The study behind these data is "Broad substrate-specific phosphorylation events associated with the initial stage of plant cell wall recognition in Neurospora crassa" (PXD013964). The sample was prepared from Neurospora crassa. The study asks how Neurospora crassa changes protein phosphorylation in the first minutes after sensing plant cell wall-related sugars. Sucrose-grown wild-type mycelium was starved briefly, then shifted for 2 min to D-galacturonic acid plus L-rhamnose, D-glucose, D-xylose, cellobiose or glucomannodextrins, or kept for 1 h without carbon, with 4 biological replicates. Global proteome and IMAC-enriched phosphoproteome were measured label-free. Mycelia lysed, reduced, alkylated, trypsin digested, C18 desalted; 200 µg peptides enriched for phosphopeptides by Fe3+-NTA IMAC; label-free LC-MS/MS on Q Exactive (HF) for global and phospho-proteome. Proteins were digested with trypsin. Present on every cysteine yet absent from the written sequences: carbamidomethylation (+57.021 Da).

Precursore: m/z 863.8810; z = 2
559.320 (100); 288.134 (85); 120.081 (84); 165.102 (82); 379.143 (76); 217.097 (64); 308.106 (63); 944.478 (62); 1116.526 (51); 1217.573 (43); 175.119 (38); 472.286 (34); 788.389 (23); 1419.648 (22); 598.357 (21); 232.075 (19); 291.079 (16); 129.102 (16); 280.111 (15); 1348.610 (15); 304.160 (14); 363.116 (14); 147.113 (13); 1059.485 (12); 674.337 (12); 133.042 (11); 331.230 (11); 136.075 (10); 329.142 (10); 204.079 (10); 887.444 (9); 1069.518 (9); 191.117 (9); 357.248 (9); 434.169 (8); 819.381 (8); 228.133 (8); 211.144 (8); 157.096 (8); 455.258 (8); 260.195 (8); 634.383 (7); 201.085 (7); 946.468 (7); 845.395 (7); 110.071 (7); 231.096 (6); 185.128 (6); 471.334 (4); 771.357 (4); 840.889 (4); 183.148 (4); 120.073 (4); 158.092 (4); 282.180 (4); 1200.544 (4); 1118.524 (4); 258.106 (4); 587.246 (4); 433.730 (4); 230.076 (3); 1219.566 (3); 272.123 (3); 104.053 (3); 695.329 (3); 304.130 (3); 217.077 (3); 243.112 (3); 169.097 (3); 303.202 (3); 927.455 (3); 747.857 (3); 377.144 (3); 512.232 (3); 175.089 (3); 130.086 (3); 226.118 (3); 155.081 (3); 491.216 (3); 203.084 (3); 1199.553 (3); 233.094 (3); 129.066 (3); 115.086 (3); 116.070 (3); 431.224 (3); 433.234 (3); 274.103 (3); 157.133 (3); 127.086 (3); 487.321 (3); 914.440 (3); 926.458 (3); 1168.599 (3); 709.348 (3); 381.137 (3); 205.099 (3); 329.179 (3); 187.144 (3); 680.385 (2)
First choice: FCAMTGDGVNDSPSLR
Reliability: 99%
Also possible: none
Mods: only the fixed ones
Chemical formula: C70H111N21O26S2
Intensity explained: 57%
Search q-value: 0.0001
Protein match: P-type Na(+) transporter (ena-1, Q1K506)
Location: 747-762
Species: Neurospora crassa
Measured neutral mass: 1725.747 Da
Interpreted peaks: 104.053 [imm M]; 120.081 [imm F]; 129.102 [internal-GV-CO]; 133.042 [imm C(cam)]; 157.096 [internal-GV]; 158.092 [y1-NH3]; 175.089 [internal-AM-CO]; 175.119 [y1]; 203.084 [internal-AM]; 204.079 [internal-CA-CO]; 205.099 [internal-MT-CO]; 230.076 [internal-ND]; 232.075 [internal-CA]; 233.094 [internal-MT]; 272.123 [internal-DGV]; 274.103 [internal-TGD]; 280.111 [a2]; 304.130 [internal-AMT]; 308.106 [b2]; 363.116 [internal-CAM]; 379.143 [b3]; 455.258 [y4-NH3]; 472.286 [y4]; 559.320 [y5]; 674.337 [y6]; 771.357 [y7-NH3]; 788.389 [y7]; 926.458 [y9-H2O]; 927.455 [y9-NH3]; 944.478 [y9]; 1116.526 [y11]; 1199.553 [y12-H2O]; 1200.544 [y12-NH3]; 1217.573 [y12]; 1348.610 [y13]; 1419.648 [y14]